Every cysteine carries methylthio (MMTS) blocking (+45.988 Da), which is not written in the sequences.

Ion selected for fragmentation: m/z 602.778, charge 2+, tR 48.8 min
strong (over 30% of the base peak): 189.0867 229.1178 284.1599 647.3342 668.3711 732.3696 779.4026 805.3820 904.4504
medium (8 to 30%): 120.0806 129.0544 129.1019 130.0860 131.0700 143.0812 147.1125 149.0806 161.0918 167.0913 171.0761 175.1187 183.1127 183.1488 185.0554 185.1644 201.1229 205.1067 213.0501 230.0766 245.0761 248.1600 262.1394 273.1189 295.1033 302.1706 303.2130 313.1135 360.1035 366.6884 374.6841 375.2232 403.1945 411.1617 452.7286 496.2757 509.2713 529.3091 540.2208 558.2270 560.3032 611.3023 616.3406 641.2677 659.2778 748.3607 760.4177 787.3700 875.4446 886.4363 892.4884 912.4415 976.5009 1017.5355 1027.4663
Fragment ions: y1 +R (175.1187), y6 (732.3696), y6^2 (366.6884), b2 +LD (229.1178), y6-CH4SO (668.3711), y8-CH4SO (912.4415), y9-CH4SO (1027.4663), a2 (201.1229)
Putative peptide: LDEDPALM[+15.9949]ER (60%)
Measured neutral mass: 1203.541 Da

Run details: The sample material stems from Marchantia polymorpha. Digestion protease: trypsin. Precursors were fragmented using HCD; instrument: Orbitrap Exploris 480.